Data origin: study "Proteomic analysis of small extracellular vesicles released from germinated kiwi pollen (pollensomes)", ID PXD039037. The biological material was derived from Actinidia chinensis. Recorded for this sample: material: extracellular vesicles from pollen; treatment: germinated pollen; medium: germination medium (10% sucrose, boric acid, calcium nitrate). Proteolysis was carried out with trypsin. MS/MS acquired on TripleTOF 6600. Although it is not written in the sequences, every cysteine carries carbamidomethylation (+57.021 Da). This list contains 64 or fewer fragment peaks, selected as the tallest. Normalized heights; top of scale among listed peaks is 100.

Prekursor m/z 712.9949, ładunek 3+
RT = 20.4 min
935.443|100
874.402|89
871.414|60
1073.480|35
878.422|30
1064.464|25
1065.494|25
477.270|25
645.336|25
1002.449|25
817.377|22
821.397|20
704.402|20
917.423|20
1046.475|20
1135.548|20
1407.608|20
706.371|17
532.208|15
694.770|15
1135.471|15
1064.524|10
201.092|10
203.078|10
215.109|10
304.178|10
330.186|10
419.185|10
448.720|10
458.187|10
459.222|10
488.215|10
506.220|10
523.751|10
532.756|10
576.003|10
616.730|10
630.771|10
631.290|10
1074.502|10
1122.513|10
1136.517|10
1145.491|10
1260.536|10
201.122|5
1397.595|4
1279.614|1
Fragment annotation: 477.270 y_5, 706.371 y_7, 821.397 y_8, 878.422 y_9, 935.443 y_10, 1064.464 y_11, 532.756 y_11²⁺, 871.414 b_8, 1002.449 b_9, 1073.480 b_10, 917.423 y_10-H2O, 459.222 y_10-H2O²⁺, 1046.475 y_11-H2O, 523.751 y_11-H2O²⁺, 458.187 internal QEAE
Sequences that fit:
* VDAKQEAEMAEGGDTQSSGVK (high)
Modifications: none
Precursor mass error: -0.6 ppm
Bond coverage: 8 of 20
Observed mass: 2135.963 Da